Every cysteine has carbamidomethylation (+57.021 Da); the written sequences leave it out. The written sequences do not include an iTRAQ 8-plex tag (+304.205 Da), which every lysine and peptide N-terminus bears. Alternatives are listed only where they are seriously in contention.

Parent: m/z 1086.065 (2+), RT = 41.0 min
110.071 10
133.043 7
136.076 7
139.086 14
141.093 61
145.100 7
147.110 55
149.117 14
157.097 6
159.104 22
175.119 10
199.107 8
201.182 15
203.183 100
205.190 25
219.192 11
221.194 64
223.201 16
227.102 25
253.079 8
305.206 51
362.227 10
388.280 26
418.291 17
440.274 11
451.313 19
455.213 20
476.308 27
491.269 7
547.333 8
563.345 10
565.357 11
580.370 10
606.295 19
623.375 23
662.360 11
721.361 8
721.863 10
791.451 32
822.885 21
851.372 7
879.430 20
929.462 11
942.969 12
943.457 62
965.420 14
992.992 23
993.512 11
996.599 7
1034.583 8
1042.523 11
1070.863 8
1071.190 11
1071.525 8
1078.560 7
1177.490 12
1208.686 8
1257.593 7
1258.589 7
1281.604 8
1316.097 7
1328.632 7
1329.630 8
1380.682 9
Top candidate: IEDSMICAGVPEGGK
Conf.: probable
Other possibilities: none
Monoisotopic mass: 2170.1223 Da; Backbone bonds with an ion: 8 of 14; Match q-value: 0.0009; Observed mass: 2170.115 Da; Peptide ends: one end was not made by the enzyme; Residues the ladder does not order: S4-I6, C7-G9, P11-E12
Peak identities:
ion	m/z
y5	791.451
y1	451.313
b1	418.291
b3	662.360
y3	565.357
b6	993.512
b10	1380.682
b9	1281.604
b2	547.333
imm. C(cam)	133.043

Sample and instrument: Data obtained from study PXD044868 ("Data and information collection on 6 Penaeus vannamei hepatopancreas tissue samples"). The sample analysed here came from Penaeus vannamei. Shrimp (Penaeus vannamei) were injected with dsRNA against interferon regulatory factor (PvIRF) or control EGFP dsRNA, then infected with white spot syndrome virus 12 h later. Hepatopancreas was collected 12 h after infection, pooled into three subgroups per group, and profiled by iTRAQ quantitative proteomics. The sample: material: hepatopancreas; treatment: white spot syndrome virus infection; time: 12 h post infection. The protease here was trypsin. The instrument was Q Exactive HF.